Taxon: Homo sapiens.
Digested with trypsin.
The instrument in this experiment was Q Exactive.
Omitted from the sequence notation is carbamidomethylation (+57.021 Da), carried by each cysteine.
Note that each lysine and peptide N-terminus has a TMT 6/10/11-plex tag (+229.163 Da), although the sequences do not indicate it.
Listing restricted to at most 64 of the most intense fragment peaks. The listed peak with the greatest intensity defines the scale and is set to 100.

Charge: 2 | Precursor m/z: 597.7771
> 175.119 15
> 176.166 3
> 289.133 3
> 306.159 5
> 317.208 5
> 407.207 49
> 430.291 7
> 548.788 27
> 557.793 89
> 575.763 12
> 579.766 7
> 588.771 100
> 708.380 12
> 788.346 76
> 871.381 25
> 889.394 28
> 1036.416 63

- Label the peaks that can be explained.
  175.119 is y1, 289.133 is y2-NH3, 306.159 is y2, 317.208 is b1, 407.207 is y3, 430.291 is b2, 548.788 is parent-H3PO4²⁺, 588.771 is parent-H2O²⁺, 788.346 is b4, 871.381 is b5-H2O, 889.394 is b5

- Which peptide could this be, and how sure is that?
  * SIY[+79.9663]DTMR [99%]

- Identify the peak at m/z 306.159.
  Peak m/z 306.159 -> y2: the last 2 residues (MR), charge 1+.

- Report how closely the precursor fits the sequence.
  The mass error is +3.5 ppm, as the calculated m/z is 597.7750.

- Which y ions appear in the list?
  y1, y2 and y3.

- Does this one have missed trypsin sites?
  No.